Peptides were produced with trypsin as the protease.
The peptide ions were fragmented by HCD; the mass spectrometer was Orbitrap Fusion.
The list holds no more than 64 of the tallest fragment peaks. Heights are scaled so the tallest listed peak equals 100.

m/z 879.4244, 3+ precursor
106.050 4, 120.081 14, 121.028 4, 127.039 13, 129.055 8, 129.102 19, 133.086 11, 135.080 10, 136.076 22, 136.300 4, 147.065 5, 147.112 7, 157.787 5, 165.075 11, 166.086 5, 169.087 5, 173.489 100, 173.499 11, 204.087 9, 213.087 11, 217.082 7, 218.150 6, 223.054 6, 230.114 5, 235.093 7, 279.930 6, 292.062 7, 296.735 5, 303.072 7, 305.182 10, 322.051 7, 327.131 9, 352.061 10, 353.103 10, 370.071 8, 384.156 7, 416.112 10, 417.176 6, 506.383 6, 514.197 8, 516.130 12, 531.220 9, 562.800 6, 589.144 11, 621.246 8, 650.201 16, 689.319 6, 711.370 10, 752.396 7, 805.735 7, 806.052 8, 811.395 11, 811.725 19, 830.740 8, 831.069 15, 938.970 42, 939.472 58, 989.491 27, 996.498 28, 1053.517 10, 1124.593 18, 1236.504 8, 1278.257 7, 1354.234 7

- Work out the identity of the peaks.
  y(1) at 147.112 | y(2) at 218.150 | y(3) at 305.182 | y(7) at 711.370 | y(9) at 939.472 | y(10) at 996.498 | y(11) at 1124.593 | y(11)^2+ at 562.800 | y(17)^2+ at 938.970 | y(18)^2+ at 989.491 | y(19)^2+ at 1053.517 | y(22)^3+ at 811.395 | b(4) at 417.176 | b(5) at 531.220 | b(11) at 1236.504 | y(1)-H2O at 129.102 | b(5)-NH3 at 514.197 | int PDN at 327.131 | F immonium at 120.081 | Y immonium at 136.076 | y(22)^3+ isotope at 811.725

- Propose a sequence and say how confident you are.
  FGPDNQTPDYTYLKGDITAAYSAK
ID confidence: almost certain
Other possibilities: nothing close